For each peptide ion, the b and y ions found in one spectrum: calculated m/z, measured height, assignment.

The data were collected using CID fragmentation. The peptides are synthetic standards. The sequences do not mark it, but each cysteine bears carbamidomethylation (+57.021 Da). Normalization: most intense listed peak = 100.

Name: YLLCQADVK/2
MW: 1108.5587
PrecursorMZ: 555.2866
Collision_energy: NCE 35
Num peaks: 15
246.181 18 y2
277.155 43 b2
361.208 7 y3
390.239 11 b3
417.213 27 y7^2+
432.245 13 y4
473.755 7 y8^2+
560.304 3 y5
678.328 6 b5
720.334 57 y6
749.365 5 b6
833.419 100 y7
864.392 31 b7
946.503 5 y8
963.460 11 b8

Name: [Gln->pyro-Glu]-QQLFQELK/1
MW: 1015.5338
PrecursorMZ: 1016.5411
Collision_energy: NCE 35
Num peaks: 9
353.182 32 b3
389.239 10 y3
500.250 35 b4
517.298 12 y4
628.309 11 b5
664.366 11 y5
757.352 100 b6
777.451 13 y6
870.436 7 b7

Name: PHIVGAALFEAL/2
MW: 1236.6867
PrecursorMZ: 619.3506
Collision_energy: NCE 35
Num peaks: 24
203.139 6 y2
235.119 8 b2
288.169 3 b6^2+
332.182 6 y3
348.203 22 b3
380.229 5 b8^2+
447.271 15 b4
453.763 19 b9^2+
479.250 15 y4
504.293 19 b5
518.285 99 b10^2+
553.803 100 b11^2+
570.824 8 y11^2+
575.330 80 b6
592.334 15 y5
646.367 27 b7
663.371 14 y6
734.408 2 y7
759.451 64 b8
791.430 13 y8
890.498 7 y9
906.520 30 b9
1035.562 35 b10
1106.599 11 b11